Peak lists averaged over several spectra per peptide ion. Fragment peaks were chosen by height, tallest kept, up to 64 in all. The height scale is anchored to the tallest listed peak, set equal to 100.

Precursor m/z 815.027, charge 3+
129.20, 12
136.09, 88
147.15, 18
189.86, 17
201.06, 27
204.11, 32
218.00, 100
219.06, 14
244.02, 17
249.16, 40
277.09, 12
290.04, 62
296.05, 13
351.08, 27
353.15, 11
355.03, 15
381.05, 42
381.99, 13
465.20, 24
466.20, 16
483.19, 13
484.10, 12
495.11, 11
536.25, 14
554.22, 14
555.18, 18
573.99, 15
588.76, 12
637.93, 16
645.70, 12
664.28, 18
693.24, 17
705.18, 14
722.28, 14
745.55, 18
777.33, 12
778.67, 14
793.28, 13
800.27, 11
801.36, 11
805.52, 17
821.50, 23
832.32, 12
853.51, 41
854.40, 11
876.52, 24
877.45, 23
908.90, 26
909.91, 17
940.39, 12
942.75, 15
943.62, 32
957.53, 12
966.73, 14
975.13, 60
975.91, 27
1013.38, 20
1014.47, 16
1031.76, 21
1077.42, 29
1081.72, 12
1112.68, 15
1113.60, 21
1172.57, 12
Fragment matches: 136.09 [imm Y], 147.15 [y1], 204.11 [y2], 218.00 [b2], 351.08 [y3], 353.15 [a3], 381.05 [b3], 381.99 [b3 13C], 465.20 [y4], 536.25 [y5], 588.76 [y10++], 645.70 [y11++], 664.28 [y6], 793.28 [y7], 853.51 [y15++], 940.39 [y8], 975.13 [y17++], 1077.42 [y9], 1113.60 [y19++]
Putative peptide: GC[+57.0215]YIDQ[+0.9840]SQSLNVHM[+15.9949]EQANFGK
Confidence: 0.65
Not ruled out: GC[+57.0215]YIDQSQ[+0.9840]SLNVHM[+15.9949]EQANFGK (confidence 0.30)
The site of the modification is ambiguous.

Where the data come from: This one is from Zea mays. The fragmentation method was HCD. Fragment masses are of low resolution, good to about 0.5 m/z.